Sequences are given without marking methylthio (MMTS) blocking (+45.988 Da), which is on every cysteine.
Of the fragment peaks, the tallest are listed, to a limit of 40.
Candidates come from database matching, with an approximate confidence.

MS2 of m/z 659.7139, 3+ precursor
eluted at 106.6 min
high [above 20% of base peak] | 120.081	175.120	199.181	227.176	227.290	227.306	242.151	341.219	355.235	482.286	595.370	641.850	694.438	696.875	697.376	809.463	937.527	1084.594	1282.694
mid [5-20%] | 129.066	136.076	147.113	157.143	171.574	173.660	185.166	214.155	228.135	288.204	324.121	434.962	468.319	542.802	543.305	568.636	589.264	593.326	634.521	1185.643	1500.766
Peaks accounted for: 120.081 -> immonium F, 175.120 -> y1, 199.181 -> a2, 214.155 -> internal LQ-CO, 227.176 -> b2, 228.135 -> internal VQ, 242.151 -> internal LQ, 288.204 -> y2, 341.219 -> internal QLV, 355.235 -> b3, 468.319 -> b4, 482.286 -> y4, 542.802 -> y9 2+, 543.305 -> y9 2+ isotope, 589.264 -> internal PTFQD, 593.326 -> y10 2+, 595.370 -> y5, 641.850 -> y11 2+, 694.438 -> y6, 696.875 -> y12-H2O 2+, 697.376 -> y12-H2O 2+ isotope, 809.463 -> y7, 937.527 -> y8, 1084.594 -> y9, 1185.643 -> y10, 1282.694 -> y11
Top hit: LLQLVQPTFQDVLGHLR
Posterior probability: 99%
Chemical formula: C91H149N25O24 | Error: -0.4 ppm | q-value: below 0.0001 | Measured neutral mass: 1976.120 Da | Stretches of unproven order: V5-Q6, G14-H15

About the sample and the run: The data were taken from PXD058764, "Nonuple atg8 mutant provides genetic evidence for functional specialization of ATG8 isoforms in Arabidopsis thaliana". This sample is of Arabidopsis thaliana origin. Conditions of this sample: strain: Col-0; material: seedlings, 7-day-old; extract: streptavidin pull-down of biotinylated proteins, on-bead trypsin digest. Protein cleavage by trypsin. Instrument = Orbitrap Exploris 480; fragmentation = HCD.